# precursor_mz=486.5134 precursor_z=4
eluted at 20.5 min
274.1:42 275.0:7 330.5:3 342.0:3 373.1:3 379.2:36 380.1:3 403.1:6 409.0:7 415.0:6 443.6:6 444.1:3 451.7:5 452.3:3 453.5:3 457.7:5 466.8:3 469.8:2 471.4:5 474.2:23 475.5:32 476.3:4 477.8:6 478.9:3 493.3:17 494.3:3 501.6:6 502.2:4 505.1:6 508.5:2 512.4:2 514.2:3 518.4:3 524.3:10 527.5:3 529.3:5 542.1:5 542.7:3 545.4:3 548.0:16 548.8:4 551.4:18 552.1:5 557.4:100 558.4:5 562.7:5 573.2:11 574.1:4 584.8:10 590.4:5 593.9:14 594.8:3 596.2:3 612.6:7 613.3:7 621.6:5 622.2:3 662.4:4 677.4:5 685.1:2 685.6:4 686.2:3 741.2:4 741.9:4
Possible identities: unassigned
Neutral mass: 1942.024 Da

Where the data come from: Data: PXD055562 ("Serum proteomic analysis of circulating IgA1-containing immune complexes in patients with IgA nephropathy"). This one is from Homo sapiens. The study asks which serum proteins travel with IgA1 in circulating immune complexes in IgA nephropathy. Serum IgA1 from patients and healthy controls was purified and separated by size exclusion chromatography into three molecular forms: immune complexes, polymeric IgA1 and monomeric IgA1. Each form was proteolytically digested and its proteome profiled by LC-MS. Proteolysis was carried out with trypsin. Run on LTQ Orbitrap Velos. The fragment scans are low resolution (about ±0.5 m/z).